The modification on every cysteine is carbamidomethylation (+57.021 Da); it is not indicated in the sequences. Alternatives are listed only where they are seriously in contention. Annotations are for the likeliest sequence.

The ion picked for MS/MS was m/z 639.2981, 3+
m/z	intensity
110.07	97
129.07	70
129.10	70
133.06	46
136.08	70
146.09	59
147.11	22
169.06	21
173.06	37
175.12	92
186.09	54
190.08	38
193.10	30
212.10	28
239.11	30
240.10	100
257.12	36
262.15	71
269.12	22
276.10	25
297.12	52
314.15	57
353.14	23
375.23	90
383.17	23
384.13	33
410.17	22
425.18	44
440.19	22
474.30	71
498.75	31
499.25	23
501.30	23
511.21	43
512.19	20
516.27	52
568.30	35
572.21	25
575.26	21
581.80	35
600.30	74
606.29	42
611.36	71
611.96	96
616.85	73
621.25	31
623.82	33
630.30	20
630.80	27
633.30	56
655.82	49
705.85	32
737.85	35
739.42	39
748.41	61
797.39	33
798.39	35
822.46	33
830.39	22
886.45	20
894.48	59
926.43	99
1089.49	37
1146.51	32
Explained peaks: Imm-H = 110.07; y1 = 175.12; int QG = 186.09; b2-H2O = 239.11; b2-NH3 = 240.10; b2 = 257.12; y2 = 262.15; int QM(ox) = 276.10; b3-NH3 = 297.12; b3 = 314.15; y3 = 375.23; b4-NH3 = 425.18; y4 = 474.30; y8-H2O 2+ = 498.75; y8-NH3 2+ = 499.25; y10-CH4SO 2+ = 568.30; b5-NH3 = 572.21; y10 2+ = 600.30; y5 = 611.36; p-H2O 3+ = 633.30; y11-NH3 2+ = 655.82; y12-CH4SO 2+ = 705.85; y12 2+ = 737.85; y6 = 739.42; y14-CH4SO 2+ = 798.39; y7-CH4SO = 822.46; y14 2+ = 830.39; y7 = 886.45
Leading candidate: QQGQM(ox)QGQQM(ox)QHVISR
Probability: 0.99
Modified residues: oxidation on M5 and oxidation on M10; Molecular formula: C75H126N28O27S2; Monoisotopic mass: 1914.8789 Da; Precursor error: -3.3 ppm; Explained intensity: 49%; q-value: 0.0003; Order taken from the database: M5-Q6, G7-Q9

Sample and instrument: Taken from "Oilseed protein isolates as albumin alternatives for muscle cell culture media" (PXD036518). The study tests bulk oilseed protein isolates from rapeseed, cottonseed and soybean as cheap replacements for recombinant albumin in serum-free media for bovine muscle stem cells. The isolates were characterized by shotgun proteomics to relate their protein composition to their function in culture. Recorded for this sample: organism: Brassica napus; material: rapeseed protein isolate; extract: alkaline extraction, acid precipitation, soluble at pH 7.2, ultrafiltration 3 kDa. The proteins underwent trypsin digestion. Measured on Orbitrap Exploris 480 (HCD).